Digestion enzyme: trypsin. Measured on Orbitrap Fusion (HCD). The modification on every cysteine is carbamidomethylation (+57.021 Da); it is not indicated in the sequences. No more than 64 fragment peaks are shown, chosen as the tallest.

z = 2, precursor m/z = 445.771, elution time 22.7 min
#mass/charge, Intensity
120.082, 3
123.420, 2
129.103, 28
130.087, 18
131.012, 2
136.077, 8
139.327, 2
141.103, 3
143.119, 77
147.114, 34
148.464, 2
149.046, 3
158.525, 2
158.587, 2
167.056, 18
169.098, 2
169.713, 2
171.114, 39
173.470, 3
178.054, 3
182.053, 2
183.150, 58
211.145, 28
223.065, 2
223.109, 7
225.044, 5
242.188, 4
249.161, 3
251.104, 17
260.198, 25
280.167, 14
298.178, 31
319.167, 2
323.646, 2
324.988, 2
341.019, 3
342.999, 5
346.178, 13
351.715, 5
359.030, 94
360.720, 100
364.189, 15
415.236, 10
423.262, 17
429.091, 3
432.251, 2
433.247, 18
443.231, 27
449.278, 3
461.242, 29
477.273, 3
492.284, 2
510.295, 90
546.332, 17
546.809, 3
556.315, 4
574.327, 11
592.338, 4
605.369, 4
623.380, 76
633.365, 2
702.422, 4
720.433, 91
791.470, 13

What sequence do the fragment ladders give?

The precursor sits at m/z 445.771 with charge 2+, so the neutral mass is 889.527 Da.

The y-ion series, read from the C-terminus, with a start of 19.018 (water plus a proton):
y1 147.114: +128.096 = K
y2 260.198: +113.084 = L/I
y3 423.262: +163.064 = Y
y4 510.295: +87.033 = S
y5 623.380: +113.085 = L/I
y6 720.433: +97.053 = P
y7 791.470: +71.037 = A
Last y ion to whole peptide (MH+): 99.06 = V

For the matched peptide, VAPLSYLK, the calculated mass is 889.527 Da. The ladders do not distinguish L from I.

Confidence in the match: 0.99
Marked peaks: y6 2+ = 360.720, y6 = 720.433, y4 = 510.295, a2 = 143.119, y5 = 623.380, internal-PL-CO = 183.150, b2 = 171.114, y1 = 147.114, internal-PLS = 298.178, internal-PLSY = 461.242, y1-H2O = 129.103, internal-PL = 211.145, y2 = 260.198, y1-NH3 = 130.087, y3 = 423.262, internal-SY = 251.104, internal-LSY = 364.189, internal-PLS-H2O = 280.167, y7 = 791.470, internal-LSY-H2O = 346.178, internal-PLSYL = 574.327, immonium Y = 136.077, internal-SY-CO = 223.109, y6-H2O 2+ = 351.715, y5-H2O = 605.369, y2-H2O = 242.188, y6-H2O = 702.422, internal-LSYL = 477.273, internal-AP-CO = 141.103, y4-H2O = 492.284, internal-AP = 169.098